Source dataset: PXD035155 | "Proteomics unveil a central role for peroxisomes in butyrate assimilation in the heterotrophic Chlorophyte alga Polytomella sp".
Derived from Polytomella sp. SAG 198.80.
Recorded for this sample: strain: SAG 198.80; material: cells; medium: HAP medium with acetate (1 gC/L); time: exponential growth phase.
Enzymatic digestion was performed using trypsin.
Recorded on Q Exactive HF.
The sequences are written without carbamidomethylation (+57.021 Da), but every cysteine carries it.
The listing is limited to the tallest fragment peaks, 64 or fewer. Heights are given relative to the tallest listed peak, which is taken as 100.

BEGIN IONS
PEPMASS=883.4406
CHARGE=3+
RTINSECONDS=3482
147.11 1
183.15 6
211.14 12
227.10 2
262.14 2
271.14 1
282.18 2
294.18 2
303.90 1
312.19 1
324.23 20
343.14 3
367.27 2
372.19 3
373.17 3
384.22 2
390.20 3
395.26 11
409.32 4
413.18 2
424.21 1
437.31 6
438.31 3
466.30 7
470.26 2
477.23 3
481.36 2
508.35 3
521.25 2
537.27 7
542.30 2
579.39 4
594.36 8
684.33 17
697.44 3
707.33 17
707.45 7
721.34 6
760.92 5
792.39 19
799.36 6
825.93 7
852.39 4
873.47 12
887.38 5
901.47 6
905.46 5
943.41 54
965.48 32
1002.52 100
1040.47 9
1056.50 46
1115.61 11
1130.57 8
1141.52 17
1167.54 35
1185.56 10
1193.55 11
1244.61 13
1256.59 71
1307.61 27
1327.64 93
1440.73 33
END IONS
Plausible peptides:
#1 KGDAVAM(ox)YLPMNPELPIAMLACAR: secure, 99%
Chemical formula: C115H190N30O33S4
Calculated mass: 2647.2994 Da
Share of listed intensity explained: 30%
Bond coverage: 12 of 23
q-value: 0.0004
Observed mass: 2647.300 Da
Peak annotations:
1002.52 → y9
965.48 → b9
1307.61 → b12
792.39 → y7
1115.61 → y10
1193.55 → b11
395.26 → int LPIA
1130.57 → y20-NH3++
721.34 → y6
905.46 → y8
852.39 → b8
343.14 → int PMN
477.23 → y4
372.19 → b4
542.30 → b6
282.18 → int PIA
Probably co-isolated: IPLLAAQLGSDFFQDK (2+), giving y1 147.11, b2 211.14, y2 262.14, b3 324.23, y3 390.20, b4 437.31, b5 508.35, y4 537.27, b6 579.39, y5 684.33, y6 799.36, y8 943.41, y9 1056.50